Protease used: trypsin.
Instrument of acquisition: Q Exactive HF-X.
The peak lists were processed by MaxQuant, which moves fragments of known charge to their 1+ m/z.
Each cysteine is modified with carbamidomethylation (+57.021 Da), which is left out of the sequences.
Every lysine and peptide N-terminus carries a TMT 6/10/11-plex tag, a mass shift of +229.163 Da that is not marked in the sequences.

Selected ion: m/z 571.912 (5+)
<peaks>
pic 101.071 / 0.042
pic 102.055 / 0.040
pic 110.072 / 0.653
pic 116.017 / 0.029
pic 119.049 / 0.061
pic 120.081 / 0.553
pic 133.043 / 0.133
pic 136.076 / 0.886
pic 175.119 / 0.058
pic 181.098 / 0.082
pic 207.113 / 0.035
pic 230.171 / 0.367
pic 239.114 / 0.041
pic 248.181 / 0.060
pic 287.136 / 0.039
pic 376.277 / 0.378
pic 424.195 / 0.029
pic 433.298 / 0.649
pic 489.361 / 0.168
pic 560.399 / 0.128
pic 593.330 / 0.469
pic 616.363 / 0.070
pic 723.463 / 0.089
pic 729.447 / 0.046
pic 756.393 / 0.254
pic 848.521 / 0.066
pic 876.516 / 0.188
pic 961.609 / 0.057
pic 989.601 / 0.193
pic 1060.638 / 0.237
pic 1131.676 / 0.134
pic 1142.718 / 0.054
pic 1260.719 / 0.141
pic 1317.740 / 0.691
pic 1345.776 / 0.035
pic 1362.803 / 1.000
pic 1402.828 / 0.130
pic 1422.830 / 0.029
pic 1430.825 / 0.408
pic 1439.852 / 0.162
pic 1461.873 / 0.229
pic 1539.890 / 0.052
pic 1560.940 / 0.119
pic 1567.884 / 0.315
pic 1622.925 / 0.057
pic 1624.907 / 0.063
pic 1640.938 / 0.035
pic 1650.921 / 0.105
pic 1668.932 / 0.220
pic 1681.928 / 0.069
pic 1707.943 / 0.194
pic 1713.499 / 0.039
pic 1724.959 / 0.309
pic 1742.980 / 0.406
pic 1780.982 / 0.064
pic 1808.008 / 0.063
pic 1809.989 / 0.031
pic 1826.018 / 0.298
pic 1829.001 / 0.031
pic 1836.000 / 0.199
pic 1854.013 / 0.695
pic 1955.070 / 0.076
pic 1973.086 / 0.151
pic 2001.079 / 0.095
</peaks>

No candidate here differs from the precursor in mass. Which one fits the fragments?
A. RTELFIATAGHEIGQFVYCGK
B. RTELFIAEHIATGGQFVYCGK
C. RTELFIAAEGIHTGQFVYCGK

(C)
Matching the b and y ions to the spectrum gives 12 for A, 12 for B and 17 for C.

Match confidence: very high, 99%
Peak labels: 101.071 immonium Q; 102.055 immonium E; 110.072 immonium H; 120.081 immonium F; 133.043 immonium C(cam); 136.076 immonium Y; 230.171 whole tag; 239.114 internal HT; 287.136 internal TGQ; 376.277 y1; 424.195 internal HTGQ; 433.298 y2; 593.330 y3; 616.363 b3; 729.447 b4; 756.393 y4; 848.521 a5; 876.516 b5; 961.609 a6; 989.601 b6; 1060.638 b7; 1131.676 b8; 1260.719 b9; 1317.740 b10; 1402.828 a11; 1430.825 b11; 1539.890 a12; 1567.884 b12; 1640.938 a13; 1650.921 b13-H2O; 1668.932 b13; 1707.943 b14-H2O; 1826.018 a15; 1836.000 b15-H2O; 1854.013 b15; 1973.086 a16; 2001.079 b16